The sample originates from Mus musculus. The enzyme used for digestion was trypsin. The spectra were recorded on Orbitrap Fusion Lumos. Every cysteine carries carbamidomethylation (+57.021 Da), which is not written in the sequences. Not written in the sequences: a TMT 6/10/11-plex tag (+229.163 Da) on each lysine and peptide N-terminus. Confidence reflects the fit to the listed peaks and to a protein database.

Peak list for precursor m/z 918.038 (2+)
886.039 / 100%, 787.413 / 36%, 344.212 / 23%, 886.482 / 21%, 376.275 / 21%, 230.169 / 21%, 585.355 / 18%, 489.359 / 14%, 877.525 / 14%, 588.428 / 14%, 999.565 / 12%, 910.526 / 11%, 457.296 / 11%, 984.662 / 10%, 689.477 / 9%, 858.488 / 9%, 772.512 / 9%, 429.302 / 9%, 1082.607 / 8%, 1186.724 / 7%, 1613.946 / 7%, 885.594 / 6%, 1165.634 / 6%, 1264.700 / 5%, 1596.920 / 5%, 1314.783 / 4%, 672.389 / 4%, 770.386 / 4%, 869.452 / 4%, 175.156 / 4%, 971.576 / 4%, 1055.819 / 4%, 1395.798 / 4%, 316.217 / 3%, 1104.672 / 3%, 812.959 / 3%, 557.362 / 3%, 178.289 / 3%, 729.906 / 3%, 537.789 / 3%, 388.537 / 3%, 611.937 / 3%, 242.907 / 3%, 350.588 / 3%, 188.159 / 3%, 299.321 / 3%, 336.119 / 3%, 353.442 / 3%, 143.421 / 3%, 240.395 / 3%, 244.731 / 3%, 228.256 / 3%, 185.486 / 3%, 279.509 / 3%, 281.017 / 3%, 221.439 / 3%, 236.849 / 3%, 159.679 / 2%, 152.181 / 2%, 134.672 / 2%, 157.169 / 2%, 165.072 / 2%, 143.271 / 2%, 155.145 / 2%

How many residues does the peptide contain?
Residue count: 12.

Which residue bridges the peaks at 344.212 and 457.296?
The gap equals 113.084 and corresponds to leucine or isoleucine (L/I), which has a residue mass of 113.084.

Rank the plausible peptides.
NLQSDVLM[Oxidation]TVIK (0.99)

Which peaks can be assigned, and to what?
prec-CH4SO 2+ = 886.039, b5 = 787.413, b1 = 344.212, b6 = 886.482, y1 = 376.275, intact tag = 230.169, b3 = 585.355, y2 = 489.359, y3 = 588.428, b7 = 999.565, b2 = 457.296, y7-CH4SO = 984.662, y4 = 689.477, a6 = 858.488, y5-CH4SO = 772.512, a2 = 429.302, b8-CH4SO = 1082.607, y9-CH4SO = 1186.724, y6-CH4SO = 885.594, y10-CH4SO = 1314.783, b4 = 672.389, b5-NH3 = 770.386, b6-NH3 = 869.452, a7 = 971.576, b11-CH4SO = 1395.798, a1 = 316.217, a3 = 557.362